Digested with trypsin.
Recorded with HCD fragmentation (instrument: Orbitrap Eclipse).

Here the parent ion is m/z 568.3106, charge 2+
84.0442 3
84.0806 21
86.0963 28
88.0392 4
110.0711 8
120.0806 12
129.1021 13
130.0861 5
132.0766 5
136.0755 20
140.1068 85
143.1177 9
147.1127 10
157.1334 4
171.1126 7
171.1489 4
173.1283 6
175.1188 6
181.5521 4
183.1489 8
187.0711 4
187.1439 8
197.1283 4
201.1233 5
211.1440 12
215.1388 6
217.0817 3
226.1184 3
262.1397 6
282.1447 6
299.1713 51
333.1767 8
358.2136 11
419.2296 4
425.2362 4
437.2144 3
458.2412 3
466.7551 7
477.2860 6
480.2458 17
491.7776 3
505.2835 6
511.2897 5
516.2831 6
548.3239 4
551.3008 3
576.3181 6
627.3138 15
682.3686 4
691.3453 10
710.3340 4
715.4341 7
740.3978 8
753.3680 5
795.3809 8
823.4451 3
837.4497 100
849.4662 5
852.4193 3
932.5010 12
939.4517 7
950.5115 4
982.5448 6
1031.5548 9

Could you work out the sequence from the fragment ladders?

Taking the precursor at m/z 568.3106 with its charge of 2+, we get a neutral mass of 1134.607 Da.

y ladder, read from the C-terminal end, beginning with water plus a proton (19.018):
y1 147.1127: +128.0949 = K
y2 262.1397: +115.0270 = D
y3 333.1767: +71.0370 = A
y4 480.2458: +147.0691 = F
y5 627.3138: +147.0680 = F
y6 740.3978: +113.0840 = L/I
y7 837.4497: +97.0519 = P
MH+ - last y ion: 298.16 = a gap, not read here

Partial sequence: {298.16}PLFFADK. L = Leu or Ile.

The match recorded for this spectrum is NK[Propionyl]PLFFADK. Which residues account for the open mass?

298.16: NK[Propionyl], 298.164 by calculation
Its calculated mass is 1134.607 Da, and the precursor gives 1134.607.

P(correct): 90%
Annotation: 147.1127 = y1 +K, 262.1397 = y2 +D, 333.1767 = y3 +A, 480.2458 = y4 +F, 627.3138 = y5 +F, 740.3978 = y6 +L, 837.4497 = y7 +P, 419.2296 = y7^2+, 511.2897 = y8^2+ +K[Propionyl], 299.1713 = b2 +NK[Propionyl], 129.1021 = y1-18, 130.0861 = y1-17, 282.1447 = b2-17, 183.1489 = internal-PL-28, 187.0711 = internal-AD, 211.1440 = internal-PL, 358.2136 = internal-PLF, 505.2835 = internal-PLFF, 576.3181 = internal-PLFFA, 691.3453 = internal-PLFFAD, 84.0806 = imm. K-17, 86.0963 = imm. L/I, 88.0392 = imm. D, 120.0806 = imm. F